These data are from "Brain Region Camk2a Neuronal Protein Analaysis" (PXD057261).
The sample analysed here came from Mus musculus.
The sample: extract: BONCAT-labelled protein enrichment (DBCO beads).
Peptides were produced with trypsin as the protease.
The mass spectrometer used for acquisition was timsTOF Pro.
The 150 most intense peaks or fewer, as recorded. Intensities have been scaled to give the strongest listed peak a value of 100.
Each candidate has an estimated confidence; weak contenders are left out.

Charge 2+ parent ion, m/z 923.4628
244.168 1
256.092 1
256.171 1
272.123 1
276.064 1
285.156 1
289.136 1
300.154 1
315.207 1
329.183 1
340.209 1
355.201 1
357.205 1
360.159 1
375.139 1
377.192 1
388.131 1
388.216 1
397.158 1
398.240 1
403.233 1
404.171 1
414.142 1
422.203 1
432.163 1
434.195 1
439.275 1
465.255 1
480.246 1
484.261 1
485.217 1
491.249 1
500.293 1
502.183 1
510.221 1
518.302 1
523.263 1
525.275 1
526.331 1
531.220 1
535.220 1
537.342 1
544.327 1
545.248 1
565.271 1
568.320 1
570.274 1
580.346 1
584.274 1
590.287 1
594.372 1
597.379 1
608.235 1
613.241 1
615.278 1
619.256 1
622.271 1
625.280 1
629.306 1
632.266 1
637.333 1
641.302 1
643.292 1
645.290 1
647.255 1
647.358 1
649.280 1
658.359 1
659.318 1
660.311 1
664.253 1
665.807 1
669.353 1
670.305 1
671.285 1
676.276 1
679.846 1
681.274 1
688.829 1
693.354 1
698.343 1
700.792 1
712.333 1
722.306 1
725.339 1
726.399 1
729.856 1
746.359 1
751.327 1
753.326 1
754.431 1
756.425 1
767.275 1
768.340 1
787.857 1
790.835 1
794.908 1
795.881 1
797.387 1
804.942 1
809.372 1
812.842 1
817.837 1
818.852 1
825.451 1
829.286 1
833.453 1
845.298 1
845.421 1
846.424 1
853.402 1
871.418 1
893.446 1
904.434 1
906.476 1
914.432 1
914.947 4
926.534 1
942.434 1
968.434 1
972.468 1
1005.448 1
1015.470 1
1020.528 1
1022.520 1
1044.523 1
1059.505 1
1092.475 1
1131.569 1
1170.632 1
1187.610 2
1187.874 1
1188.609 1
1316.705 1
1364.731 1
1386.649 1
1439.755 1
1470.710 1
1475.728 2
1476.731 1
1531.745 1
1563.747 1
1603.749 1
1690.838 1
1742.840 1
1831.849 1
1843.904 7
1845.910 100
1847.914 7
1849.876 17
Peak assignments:
y2+: 244.168
y3-NH3+: 355.201
b5+: 531.220
b6-H2O+: 641.302
y5+: 647.358
y12++: 658.359
b6+: 659.318
y13-NH3++: 729.856
y14++: 795.881
y7+: 833.453
y15++: 845.421
prec-NH3++: 914.947
b9+: 942.434
y11+: 1187.610
y11+ iso1: 1188.609
y13+: 1475.728
y13+ iso1: 1476.731
prec+: 1845.910
Likeliest peptide: GVVDC[Carbamidomethyl]KPGEASVFQQPK
How sure: about even, 60%
Neutral mass: 1844.911 Da